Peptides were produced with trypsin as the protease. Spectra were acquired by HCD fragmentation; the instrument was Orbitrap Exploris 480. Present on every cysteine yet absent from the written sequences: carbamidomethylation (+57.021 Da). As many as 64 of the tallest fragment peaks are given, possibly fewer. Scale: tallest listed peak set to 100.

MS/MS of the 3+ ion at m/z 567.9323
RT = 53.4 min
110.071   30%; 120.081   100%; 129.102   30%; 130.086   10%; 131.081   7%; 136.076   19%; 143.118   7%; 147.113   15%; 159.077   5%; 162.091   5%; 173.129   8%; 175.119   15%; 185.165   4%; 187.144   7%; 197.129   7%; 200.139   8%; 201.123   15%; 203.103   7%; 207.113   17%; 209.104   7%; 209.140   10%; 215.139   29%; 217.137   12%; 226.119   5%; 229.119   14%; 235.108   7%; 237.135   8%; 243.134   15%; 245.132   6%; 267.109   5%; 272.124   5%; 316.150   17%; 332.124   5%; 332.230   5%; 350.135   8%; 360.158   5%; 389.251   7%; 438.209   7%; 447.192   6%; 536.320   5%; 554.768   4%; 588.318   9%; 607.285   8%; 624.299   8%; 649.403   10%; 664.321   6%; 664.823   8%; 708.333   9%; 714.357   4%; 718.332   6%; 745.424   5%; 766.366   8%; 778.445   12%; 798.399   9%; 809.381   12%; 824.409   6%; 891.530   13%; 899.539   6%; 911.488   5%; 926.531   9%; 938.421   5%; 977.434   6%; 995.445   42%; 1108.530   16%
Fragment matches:
147.113  y(1)
332.230  y(3)
607.285  y(5)
708.333  y(6)
809.381  y(7)
938.421  y(8)
995.445  y(9)
1108.530  y(10)
554.768  y(10)^2
235.108  b(2)
350.135  b(3)
129.102  y(1)-H2O
130.086  y(1)-NH3
977.434  y(9)-H2O
332.124  b(3)-H2O
207.113  a(2)
316.150  int(SDL)
360.158  int(DLM)
447.192  int(SDLM)
120.081  imm(F)
First choice: FSDLMIGETTCDGKK (firm, 99%)
Modified residues: only the fixed ones
Chemical formula: C71H116N18O26S2
Monoisotopic mass: 1700.7750 Da
Precursor mass error: +0.1 ppm
Share of listed intensity explained: 45%
Backbone bonds with an ion: 10 of 14
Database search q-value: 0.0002
Neutral mass: 1700.775 Da
Peptide ends: one end was not made by the enzyme
Stretches of unproven order: F1-S2, L4-M5, C11-D12, G13-K14